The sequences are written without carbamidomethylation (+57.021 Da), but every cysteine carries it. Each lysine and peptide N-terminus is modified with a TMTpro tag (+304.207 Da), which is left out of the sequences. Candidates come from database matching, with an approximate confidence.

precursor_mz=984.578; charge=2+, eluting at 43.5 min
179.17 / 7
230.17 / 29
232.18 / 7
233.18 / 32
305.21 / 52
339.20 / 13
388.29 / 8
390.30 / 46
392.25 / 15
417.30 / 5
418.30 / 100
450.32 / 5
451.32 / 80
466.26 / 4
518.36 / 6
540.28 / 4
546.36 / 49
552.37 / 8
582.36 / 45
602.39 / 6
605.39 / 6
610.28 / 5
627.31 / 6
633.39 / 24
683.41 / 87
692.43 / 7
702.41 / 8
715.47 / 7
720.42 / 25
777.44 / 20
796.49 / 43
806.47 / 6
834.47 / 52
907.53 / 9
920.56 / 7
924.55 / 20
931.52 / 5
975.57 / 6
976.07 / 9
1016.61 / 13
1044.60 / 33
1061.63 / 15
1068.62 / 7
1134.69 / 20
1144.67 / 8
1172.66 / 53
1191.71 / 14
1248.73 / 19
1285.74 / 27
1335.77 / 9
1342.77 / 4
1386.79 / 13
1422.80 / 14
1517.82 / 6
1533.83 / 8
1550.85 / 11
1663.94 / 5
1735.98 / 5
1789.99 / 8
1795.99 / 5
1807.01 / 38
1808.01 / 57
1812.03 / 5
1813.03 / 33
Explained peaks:
451.32,y(1) +K
582.36,y(2) +M
683.41,y(3) +T
796.49,y(4) +I
924.55,y(5) +Q
1134.69,y(7) +PL
1191.71,y(8) +G
1248.73,y(9) +G
1335.77,y(10) +S
1422.80,y(11) +S
1550.85,y(12) +Q
418.30,b(1) +I
546.36,b(2) +Q
633.39,b(3) +S
720.42,b(4) +S
777.44,b(5) +G
834.47,b(6) +G
931.52,b(7) +P
1044.60,b(8) +L
1172.66,b(9) +Q
1285.74,b(10) +I
1386.79,b(11) +T
1517.82,b(12) +M
907.53,y(5)-NH3
1533.83,y(12)-NH3
702.41,b(4)-H2O
390.30,a(1)
518.36,a(2)
605.39,a(3)
692.43,a(4)
806.47,a(6)
1016.61,a(8)
1144.67,a(9)
975.57,parent-H2O++
976.07,parent-NH3++
339.20,internal PLQ
305.21,tag ion
Top hit: IQSSGGPLQITMK
Certainty: firm
Other contenders: none found
Modified residues: only the fixed ones
Chemical formula: C74[13C]14H152N18[15N]4O25S
Theoretical neutral mass: 1967.1371 Da
Matched intensity: 74%
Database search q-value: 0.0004
Protein match: Phosphopantothenate--cysteine ligase (PPCS, Q9HAB8)
Species: Homo sapiens
Neutral mass: 1967.141 Da

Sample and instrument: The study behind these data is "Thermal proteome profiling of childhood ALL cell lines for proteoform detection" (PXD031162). Origin (species): Homo sapiens. Thermal proteome profiling of 20 childhood B cell precursor acute lymphoblastic leukemia cell lines was used to detect functional proteoform groups from peptide melting curves and to link proteoform thermal stability to drug sensitivity. Each TMTpro 16-plex set combines eight heating temperatures (41–63 °C) of two cell lines and was deeply fractionated by HiRIEF before LC-MS/MS. The sample: material: cells; health: childhood B cell precursor acute lymphoblastic leukemia; extract: soluble protein after heat treatment; fraction: 56. The digesting enzyme was trypsin. Mass spectrometer: Q Exactive HF. Fragmentation method: HCD.